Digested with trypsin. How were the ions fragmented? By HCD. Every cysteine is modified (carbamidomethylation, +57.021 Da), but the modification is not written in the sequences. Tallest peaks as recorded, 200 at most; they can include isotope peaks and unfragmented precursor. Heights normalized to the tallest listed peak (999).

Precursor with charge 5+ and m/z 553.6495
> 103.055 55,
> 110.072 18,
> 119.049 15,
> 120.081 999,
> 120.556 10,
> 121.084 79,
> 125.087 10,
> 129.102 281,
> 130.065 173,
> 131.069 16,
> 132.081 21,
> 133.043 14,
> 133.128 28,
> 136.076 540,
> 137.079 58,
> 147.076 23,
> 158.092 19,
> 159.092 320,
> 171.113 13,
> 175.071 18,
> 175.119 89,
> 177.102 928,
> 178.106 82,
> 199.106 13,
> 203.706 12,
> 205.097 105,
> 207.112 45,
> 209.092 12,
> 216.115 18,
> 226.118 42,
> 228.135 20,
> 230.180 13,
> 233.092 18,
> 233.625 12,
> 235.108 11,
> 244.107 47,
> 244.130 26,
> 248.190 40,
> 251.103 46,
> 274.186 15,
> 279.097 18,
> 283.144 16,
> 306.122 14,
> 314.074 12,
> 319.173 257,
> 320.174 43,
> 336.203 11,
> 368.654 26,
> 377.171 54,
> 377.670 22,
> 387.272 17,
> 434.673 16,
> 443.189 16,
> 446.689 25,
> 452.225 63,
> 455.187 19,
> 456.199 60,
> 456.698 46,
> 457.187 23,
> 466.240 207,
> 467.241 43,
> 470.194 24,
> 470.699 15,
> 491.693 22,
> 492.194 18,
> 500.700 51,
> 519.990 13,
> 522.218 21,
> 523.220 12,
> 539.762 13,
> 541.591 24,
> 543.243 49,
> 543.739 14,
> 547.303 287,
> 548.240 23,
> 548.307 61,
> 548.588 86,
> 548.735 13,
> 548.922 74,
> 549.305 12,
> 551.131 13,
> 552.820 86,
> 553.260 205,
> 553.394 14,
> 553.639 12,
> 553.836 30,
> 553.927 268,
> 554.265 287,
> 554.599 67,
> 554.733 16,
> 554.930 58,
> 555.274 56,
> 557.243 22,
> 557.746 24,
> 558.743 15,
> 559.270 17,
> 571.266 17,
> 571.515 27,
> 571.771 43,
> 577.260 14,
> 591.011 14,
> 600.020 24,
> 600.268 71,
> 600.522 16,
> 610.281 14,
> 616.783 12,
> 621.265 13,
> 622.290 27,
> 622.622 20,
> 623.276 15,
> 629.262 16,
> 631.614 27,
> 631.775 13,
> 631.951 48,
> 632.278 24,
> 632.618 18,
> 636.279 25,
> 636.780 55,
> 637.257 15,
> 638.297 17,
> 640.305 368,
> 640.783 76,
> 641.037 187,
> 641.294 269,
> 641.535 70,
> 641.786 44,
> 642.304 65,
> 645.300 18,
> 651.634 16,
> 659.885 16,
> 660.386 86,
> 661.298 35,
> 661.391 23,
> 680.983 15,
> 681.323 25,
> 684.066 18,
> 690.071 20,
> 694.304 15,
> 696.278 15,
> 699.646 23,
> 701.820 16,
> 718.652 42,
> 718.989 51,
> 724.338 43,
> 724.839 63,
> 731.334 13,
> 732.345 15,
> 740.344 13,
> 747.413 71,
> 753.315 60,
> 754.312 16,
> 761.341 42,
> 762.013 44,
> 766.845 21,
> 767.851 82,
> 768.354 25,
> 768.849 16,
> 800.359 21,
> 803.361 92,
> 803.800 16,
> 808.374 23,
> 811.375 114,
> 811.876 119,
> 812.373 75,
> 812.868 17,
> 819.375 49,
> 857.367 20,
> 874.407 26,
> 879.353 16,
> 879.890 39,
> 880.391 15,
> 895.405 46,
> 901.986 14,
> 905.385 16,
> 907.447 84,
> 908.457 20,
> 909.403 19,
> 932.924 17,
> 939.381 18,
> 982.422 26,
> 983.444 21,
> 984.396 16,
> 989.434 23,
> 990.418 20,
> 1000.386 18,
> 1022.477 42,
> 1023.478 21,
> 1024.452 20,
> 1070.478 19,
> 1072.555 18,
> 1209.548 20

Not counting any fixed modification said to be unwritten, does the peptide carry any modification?
No reportable modification.

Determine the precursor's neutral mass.
Result 2763.211 Da; calc: (m/z − 1.00728) × 5.

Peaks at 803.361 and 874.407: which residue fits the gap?
Between the peaks lies a gap of 71.046, matching alanine (A), for which the residue mass is 71.037.

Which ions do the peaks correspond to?
175.119 = y1, 319.173 = y3, 466.240 = y4, 233.625 = y4 2+, 640.305 = y6, 803.361 = y7, 874.407 = y8, 989.434 = y9, 559.270 = y10 2+, 616.783 = y11 2+, 724.338 = y13 2+, 767.851 = y14 2+, 811.375 = y15 2+, 932.924 = y17 2+, 622.290 = y17 3+, 718.652 = y20 3+, 761.341 = y21 3+, 205.097 = b2, 766.845 = b14 2+, 158.092 = y1-NH3, 623.276 = y6-NH3, 857.367 = y8-NH3, 895.405 = y16-H2O 2+, 939.381 = b9-H2O, 470.194 = b9-H2O 2+, 879.890 = b16-NH3 2+, 177.102 = a2, 147.076 = int(SS-CO), 175.071 = int(SS), 207.112 = int(AY-CO), 216.115 = int(GW-CO), 233.092 = int(YS-H2O), 235.108 = int(AY), 244.107 = int(GW), 244.130 = int(DK), 251.103 = int(YS), 279.097 = int(YD), 522.218 = int(YDKD), 554.265 = int(FYDK), 120.081 = imm(F), 136.076 = imm(Y), 159.092 = imm(W), 121.084 = imm(F) M+1, 137.079 = imm(Y) M+1, 178.106 = a2 M+1, 320.174 = y3 M+1, 467.241 = y4 M+1, 470.699 = b9-H2O 2+ M+1, 523.220 = int(YDKD) M+1, 622.622 = y17 3+ M+1, 718.989 = y20 3+ M+1, 724.839 = y13 2+ M+1, 768.354 = y14 2+ M+1, 768.849 = y14 2+ M+2, 811.876 = y15 2+ M+1, 812.373 = y15 2+ M+2, 812.868 = y15 2+ M+3, 880.391 = b16-NH3 2+ M+1

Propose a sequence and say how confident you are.
GFYDKDSSGWSSSKDKDAYSSFGSR - firm
Further peaks fit a co-eluting peptide: KEGHWDCSICLVR (3+), giving 274.186 = y2, 387.272 = y3, 452.225 = b4, 547.303 = y4, 660.386 = y5, 747.413 = y6, 907.447 = y7, 1022.477 = y8